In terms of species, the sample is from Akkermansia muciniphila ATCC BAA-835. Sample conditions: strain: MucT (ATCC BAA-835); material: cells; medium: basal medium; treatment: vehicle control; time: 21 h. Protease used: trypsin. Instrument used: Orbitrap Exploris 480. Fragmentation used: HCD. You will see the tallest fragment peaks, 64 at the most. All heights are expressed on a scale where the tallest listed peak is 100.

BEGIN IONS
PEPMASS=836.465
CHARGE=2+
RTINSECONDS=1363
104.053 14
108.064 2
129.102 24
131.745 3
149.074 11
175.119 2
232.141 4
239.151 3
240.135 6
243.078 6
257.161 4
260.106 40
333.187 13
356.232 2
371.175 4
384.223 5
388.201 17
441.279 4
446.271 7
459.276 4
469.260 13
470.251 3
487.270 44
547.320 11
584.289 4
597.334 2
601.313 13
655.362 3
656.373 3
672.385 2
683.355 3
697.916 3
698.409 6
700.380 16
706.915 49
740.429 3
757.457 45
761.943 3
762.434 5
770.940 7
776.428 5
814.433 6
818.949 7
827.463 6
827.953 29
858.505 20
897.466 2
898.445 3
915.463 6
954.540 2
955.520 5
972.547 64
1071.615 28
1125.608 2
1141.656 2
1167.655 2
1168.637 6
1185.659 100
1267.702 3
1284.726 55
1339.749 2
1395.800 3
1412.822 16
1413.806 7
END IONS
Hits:
* MQKVNVNTPITITGR, 0.99
PTMs: none
Elemental formula: C71H126N22O22S
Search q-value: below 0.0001
Source protein: Ribosome hibernation promoting factor (Amuc_0999, B2UQU2)
Organism: Akkermansia muciniphila
Interpreted peaks: 104.053: M immonium, 175.119: y1, 232.141: y2, 243.078: b2-NH3, 257.161: int(QK), 260.106: b2, 333.187: y3, 356.232: int(QKV), 371.175: b3-NH3, 388.201: b3, 441.279: int(KVNV), 446.271: y4, 459.276: a4, 469.260: b4-H2O, 487.270: b4, 547.320: y5, 584.289: b5-NH3, 601.313: b5, 672.385: a6, 683.355: b6-NH3, 697.916: y13-H2O 2+, 700.380: b6, 706.915: y13 2+, 740.429: y7-NH3, 757.457: y7, 761.943: y14-H2O 2+, 762.434: y14-NH3 2+, 770.940: y14 2+, 827.463: precursor-H2O 2+, 827.953: precursor-NH3 2+, 858.505: y8, 897.466: b8-H2O, 898.445: b8-NH3, 915.463: b8, 954.540: y9-H2O, 955.520: y9-NH3, 972.547: y9, 1071.615: y10, 1125.608: b10, 1167.655: y11-H2O, 1168.637: y11-NH3, 1185.659: y11, 1267.702: y12-NH3, 1284.726: y12, 1339.749: b12, 1395.800: y13-NH3, 1412.822: y13